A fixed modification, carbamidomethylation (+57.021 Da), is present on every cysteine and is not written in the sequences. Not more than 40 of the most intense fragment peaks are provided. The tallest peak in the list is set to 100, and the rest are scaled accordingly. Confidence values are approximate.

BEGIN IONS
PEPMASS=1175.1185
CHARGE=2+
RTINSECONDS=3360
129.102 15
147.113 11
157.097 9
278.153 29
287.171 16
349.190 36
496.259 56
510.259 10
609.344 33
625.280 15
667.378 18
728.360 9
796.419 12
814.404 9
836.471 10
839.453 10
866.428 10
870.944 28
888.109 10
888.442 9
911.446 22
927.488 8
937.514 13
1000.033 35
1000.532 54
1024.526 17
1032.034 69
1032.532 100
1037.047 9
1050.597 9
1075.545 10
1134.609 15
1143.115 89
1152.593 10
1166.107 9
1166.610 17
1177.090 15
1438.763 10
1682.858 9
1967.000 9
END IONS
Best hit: KASPPSVEDLQM[+15.9949]LTNILFAMK [confident, 99%]
Mods: oxidation on M12; Error: +4.4 ppm; From protein: Fasciculation and elongation protein zeta-1 (FEZ1, Q99689); Residues: 351-371; Protein's organism: Homo sapiens; Order not shown by the fragments: K1-A2, P4-V7
Peak annotations:
ion	m/z
y1-H2O	129.102
y1	147.113
y2	278.153
b3	287.171
y3	349.190
y4	496.259
int(PPSVE)	510.259
y5	609.344
int(PPSVED)	625.280
b7	667.378
b8	796.419
b15++	814.404
y7	836.471
b16++	870.944
b9	911.446
b17++	927.488
y8	937.514
y18-CH4SO++	1000.033
y18-CH4SO++ M+1	1000.532
b10	1024.526
y18++	1032.034
y18++ M+1	1032.532
y9	1050.597
y19++	1075.545
parent-CH4SO++	1143.115
b11	1152.593
parent-H2O++	1166.107
parent-NH3++	1166.610
y14	1682.858

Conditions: The sample was obtained from Homo sapiens. The peptides result from digestion with trypsin. Ions fragmented via HCD.